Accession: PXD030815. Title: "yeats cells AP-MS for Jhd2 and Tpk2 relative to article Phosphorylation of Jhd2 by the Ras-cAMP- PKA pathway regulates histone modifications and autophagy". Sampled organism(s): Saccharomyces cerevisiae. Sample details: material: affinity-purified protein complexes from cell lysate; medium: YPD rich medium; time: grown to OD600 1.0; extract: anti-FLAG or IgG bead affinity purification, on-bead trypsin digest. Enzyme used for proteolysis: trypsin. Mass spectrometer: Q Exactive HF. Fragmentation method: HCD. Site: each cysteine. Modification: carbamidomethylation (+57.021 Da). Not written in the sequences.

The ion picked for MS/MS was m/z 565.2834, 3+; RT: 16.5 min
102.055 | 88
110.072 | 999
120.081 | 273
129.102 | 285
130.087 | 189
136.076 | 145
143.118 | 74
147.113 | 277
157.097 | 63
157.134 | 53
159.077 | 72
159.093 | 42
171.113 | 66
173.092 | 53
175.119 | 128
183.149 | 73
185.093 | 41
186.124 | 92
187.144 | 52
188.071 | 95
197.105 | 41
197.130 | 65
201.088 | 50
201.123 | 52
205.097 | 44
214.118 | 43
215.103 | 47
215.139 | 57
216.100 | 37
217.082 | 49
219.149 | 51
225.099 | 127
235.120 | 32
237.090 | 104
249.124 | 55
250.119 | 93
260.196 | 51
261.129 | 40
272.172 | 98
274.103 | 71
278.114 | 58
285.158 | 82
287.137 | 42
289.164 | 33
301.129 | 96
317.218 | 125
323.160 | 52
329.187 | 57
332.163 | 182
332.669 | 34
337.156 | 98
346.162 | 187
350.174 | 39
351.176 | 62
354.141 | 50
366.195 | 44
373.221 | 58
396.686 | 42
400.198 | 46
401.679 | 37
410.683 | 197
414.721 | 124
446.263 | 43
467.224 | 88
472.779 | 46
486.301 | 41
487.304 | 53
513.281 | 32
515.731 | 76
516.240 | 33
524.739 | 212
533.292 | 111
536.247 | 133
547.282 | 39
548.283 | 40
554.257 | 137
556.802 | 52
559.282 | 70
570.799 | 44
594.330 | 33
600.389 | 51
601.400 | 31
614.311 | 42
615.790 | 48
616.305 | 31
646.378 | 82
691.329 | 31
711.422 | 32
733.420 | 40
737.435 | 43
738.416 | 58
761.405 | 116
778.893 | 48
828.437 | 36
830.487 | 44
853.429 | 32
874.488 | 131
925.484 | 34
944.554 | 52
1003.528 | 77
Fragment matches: {"y1": 147.113, "y2": 260.196, "y3": 317.218, "y4": 446.263, "y5": 533.292, "y6": 646.378, "y7": 761.405, "y8": 874.488, "y9": 1003.528, "y10++": 570.799, "y11++": 614.311, "y14++": 778.893, "b2": 225.099, "b3": 354.141, "b4": 467.224, "b5": 554.257, "b6++": 346.162, "b7++": 410.683, "b9++": 524.739, "y1-H2O": 129.102, "y1-NH3": 130.087, "b5-H2O": 536.247, "b6-H2O++": 337.156, "b7-H2O++": 401.679, "b9-H2O++": 515.731, "b11-H2O++": 615.790, "a2": 197.105, "prec-H2O+++": 559.282, "internal GL-CO": 143.118, "internal GL": 171.113, "internal IS": 201.123, "internal SE": 217.082, "internal SEG": 274.103, "imm(E)": 102.055, "imm(H)": 110.072}
Proposed sequence: HSEISHELDISEGLK
Estimated confidence: very high, 99%
Modified residues: none | Calculated monoisotopic mass: 1692.8319 Da | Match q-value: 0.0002 | Protein: Family of serine hydrolases 1 (FSH1, P38777) | Residues: 77-91 | Taxon: Saccharomyces cerevisiae | Observed mass: 1692.828 Da | Specificity: one end was not made by the enzyme | Stretches of unproven order: none